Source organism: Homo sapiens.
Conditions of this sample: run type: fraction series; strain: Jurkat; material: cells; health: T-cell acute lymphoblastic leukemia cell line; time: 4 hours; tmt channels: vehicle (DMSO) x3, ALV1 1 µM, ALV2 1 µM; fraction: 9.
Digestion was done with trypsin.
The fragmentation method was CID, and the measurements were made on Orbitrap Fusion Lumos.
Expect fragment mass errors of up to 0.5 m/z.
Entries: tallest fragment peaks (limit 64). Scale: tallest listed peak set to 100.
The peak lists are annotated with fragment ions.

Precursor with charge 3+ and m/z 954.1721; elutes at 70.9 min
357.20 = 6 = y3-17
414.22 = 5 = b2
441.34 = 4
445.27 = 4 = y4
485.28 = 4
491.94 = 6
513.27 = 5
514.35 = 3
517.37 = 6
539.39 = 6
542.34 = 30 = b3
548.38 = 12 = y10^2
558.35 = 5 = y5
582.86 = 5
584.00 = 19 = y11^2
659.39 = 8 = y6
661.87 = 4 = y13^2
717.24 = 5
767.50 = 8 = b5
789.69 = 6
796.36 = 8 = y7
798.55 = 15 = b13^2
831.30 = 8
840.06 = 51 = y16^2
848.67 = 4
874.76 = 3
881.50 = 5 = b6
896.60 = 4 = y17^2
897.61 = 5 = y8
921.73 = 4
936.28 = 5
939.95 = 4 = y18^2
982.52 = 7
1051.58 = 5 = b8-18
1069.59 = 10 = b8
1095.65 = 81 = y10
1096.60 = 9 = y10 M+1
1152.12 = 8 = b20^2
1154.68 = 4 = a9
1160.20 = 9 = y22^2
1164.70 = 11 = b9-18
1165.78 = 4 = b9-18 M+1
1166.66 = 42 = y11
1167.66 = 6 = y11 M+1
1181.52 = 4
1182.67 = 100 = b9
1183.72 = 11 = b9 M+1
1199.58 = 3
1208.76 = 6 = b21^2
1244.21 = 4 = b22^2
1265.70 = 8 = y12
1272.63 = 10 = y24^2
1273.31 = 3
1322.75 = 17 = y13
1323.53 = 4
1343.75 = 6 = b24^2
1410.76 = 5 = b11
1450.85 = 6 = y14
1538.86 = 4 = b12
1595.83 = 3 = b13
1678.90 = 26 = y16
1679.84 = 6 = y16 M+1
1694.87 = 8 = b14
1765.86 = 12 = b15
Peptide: [+229.1629]-SPQPQNTSLPMQGVAPTTHTIAQAR (prob. 0.99)
Mods: a TMT 6/10/11-plex tag on the N-terminus; Elemental formula: C119[13C]4H203N36[15N]O39S; Precursor error: +2.8 ppm; Cleavages seen: 20 of 24; Order not shown by the fragments: P4-Q5, P10-M11, P16-T17, Q23-A24